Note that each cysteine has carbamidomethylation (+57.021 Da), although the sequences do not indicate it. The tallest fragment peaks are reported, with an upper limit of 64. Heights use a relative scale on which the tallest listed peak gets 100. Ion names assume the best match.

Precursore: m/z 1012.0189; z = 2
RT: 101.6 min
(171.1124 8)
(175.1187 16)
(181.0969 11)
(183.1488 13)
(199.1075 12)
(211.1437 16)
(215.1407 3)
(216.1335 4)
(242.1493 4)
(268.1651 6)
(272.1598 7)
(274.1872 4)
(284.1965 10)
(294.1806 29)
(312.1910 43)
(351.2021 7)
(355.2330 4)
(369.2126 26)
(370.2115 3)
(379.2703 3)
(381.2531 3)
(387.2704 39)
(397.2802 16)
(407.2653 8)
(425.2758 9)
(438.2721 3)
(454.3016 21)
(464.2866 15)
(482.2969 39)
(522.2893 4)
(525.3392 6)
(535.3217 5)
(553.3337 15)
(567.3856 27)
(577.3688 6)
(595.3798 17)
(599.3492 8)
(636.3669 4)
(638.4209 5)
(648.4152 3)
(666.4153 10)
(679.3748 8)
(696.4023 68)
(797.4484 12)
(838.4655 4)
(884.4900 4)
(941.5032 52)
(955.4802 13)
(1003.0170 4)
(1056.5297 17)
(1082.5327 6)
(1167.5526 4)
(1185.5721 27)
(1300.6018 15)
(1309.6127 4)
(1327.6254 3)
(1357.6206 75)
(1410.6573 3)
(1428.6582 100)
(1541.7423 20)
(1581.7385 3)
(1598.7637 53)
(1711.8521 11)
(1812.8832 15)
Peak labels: 171.1124 int. LG; 175.1187 y1; 181.0969 int. PT-18; 183.1488 a2; 199.1075 int. PT; 211.1437 b2; 215.1407 int. TL; 242.1493 int. GIA; 272.1598 int. TLG; 274.1872 y2; 284.1965 a3; 294.1806 b3-18; 312.1910 b3; 355.2330 int. LGIA; 369.2126 int. PTLG; 387.2704 y3; 397.2802 a4; 407.2653 b4-18; 425.2758 b4; 454.3016 a5; 464.2866 b5-18; 482.2969 b5; 522.2893 int. PPDLV; 553.3337 int. PTLGIA; 567.3856 a6; 577.3688 b6-18; 595.3798 b6; 599.3492 y5; 638.4209 a7; 666.4153 b7; 679.3748 y6-17; 696.4023 y6; 797.4484 y7; 838.4655 b9; 884.4900 y8; 941.5032 y9; 955.4802 y19^2; 1003.0170 p-18^2; 1056.5297 y10; 1082.5327 b11; 1167.5526 y11-18; 1185.5721 y11; 1300.6018 y12; 1309.6127 b14-18; 1327.6254 b14; 1357.6206 y13; 1410.6573 y14-18; 1428.6582 y14; 1541.7423 y15; 1581.7385 y16-17; 1598.7637 y16; 1711.8521 y17; 1812.8832 y18
Proposed peptide: LPTLGIAGDEDGSTPPDLVR (0.99)
Modified residues: none; Calculated monoisotopic mass: 2022.0269 Da; Matched intensity: 95%; Measured neutral mass: 2022.023 Da; Residues the ladder does not order: P16-D17

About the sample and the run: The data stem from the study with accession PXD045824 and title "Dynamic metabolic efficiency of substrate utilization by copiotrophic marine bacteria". Species in the dataset: Alteromonas macleodii and Ruegeria pomeroyi DSS-3. Sample conditions: strain: DSS-3; material: cells; medium: acetate. The peptides come from proteins digested with trypsin. Source instrument: Orbitrap Fusion.